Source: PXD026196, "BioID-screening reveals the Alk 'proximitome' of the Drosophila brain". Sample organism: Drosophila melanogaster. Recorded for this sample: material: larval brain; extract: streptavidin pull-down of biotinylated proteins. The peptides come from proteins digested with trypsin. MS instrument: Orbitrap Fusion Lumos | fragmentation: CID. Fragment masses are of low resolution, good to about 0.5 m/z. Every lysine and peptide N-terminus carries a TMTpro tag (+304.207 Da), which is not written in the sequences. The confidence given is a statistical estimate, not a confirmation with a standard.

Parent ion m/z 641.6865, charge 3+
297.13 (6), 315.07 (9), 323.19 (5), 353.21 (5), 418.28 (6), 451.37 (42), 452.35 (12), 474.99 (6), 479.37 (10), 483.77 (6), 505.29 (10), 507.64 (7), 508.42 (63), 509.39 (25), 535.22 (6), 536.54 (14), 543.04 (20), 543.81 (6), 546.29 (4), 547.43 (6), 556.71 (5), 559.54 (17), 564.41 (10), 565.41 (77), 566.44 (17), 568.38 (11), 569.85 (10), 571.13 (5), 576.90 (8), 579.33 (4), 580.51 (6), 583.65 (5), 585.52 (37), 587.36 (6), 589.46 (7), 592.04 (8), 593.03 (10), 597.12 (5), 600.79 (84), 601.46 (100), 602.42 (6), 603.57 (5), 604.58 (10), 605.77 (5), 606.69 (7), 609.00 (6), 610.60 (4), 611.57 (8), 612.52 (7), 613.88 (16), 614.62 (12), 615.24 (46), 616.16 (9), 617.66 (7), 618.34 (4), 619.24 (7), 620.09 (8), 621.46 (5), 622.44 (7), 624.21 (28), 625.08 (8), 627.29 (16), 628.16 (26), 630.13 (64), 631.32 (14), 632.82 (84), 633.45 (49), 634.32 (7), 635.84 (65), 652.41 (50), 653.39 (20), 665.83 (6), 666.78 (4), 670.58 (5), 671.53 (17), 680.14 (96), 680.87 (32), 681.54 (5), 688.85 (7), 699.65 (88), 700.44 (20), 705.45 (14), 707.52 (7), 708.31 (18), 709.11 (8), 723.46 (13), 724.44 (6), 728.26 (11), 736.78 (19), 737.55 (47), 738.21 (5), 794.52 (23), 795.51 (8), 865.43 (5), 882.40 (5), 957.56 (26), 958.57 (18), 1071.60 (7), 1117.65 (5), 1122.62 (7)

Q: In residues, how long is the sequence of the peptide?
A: A total of 12 residues.

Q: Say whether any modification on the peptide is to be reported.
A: No modifications to list.

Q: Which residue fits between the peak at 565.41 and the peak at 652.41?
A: Observed difference: 87.00. Matching residue: serine (S). Residue mass: 87.03.

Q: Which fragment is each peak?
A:
- 451.37: y1 +K
- 508.42: y2 +G
- 565.41: y3 +G
- 652.41: y4 +S
- 723.46: y5 +A
- 483.77: y7++ +NE
- 794.52: b4
- 957.56: b5 +Y
- 1071.60: b6 +N
- 536.54: b6++
- 600.79: b7++ +E
- 680.14: b9++ +AS
- 708.31: b10++ +G
- 736.78: b11++ +G
- 547.43: y3-H2O
- 705.45: y5-H2O
- 592.04: b7-H2O++
- 699.65: b10-H2O++
- 635.84: prec-H2O+++
- 452.35: y1 13C
- 509.39: y2 13C
- 566.44: y3 13C
- 653.39: y4 13C
- 724.44: y5 13C
- 795.51: b4 13C
- 958.57: b5 13C

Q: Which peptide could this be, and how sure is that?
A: INVYYNEASGGK
Confidence: firm, 99%

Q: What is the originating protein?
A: Tubulin beta-1 chain (betaTub56D, Q24560), residues 47 to 58; the same sequence is also encoded elsewhere (other genes: 1).